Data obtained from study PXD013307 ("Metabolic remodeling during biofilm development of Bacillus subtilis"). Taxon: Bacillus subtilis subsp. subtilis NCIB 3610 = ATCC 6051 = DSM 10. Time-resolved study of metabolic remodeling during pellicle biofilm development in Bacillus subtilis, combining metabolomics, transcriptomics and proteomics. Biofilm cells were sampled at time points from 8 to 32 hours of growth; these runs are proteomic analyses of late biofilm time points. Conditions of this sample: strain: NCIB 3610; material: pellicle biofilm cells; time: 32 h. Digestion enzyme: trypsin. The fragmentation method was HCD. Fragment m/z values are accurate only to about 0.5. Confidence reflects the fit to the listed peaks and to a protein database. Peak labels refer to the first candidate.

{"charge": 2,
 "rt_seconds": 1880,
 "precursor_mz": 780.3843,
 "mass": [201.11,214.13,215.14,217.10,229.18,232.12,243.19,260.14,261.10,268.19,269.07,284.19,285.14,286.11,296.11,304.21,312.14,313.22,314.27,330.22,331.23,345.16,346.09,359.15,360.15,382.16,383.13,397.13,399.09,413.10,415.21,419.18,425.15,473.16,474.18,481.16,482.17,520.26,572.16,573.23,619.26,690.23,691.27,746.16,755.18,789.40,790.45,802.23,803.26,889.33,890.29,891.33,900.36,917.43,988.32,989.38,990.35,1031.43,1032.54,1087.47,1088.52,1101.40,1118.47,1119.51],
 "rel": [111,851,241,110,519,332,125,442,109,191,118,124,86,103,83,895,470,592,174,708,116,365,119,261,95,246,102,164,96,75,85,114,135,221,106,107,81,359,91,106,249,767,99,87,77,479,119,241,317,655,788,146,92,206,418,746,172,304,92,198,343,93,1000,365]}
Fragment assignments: {"232.12": "y2 +GR", "345.16": "y3 +I", "802.23": "y8", "889.33": "y9 +S", "988.32": "y10 +V", "1087.47": "y11 +V", "214.13": "b2 +NV", "313.22": "b3 +V", "473.16": "b4 +C[Carbamidomethyl]", "572.16": "b5 +V", "296.11": "b3-NH3"}
Assignment: NVVC[Carbamidomethyl]VVSGGNNDIGR (confidence 99%)
Modifications: carbamidomethylation on C4 | Chemical formula: C62H106N22O23S | Error: +1.2 ppm | Matched intensity: 23% | Cleavages seen: 8 of 14 | Source protein: L-threonine dehydratase biosynthetic IlvA (ilvA, P37946) | Location: 309-323 | Species: Bacillus subtilis | Measured neutral mass: 1558.754 Da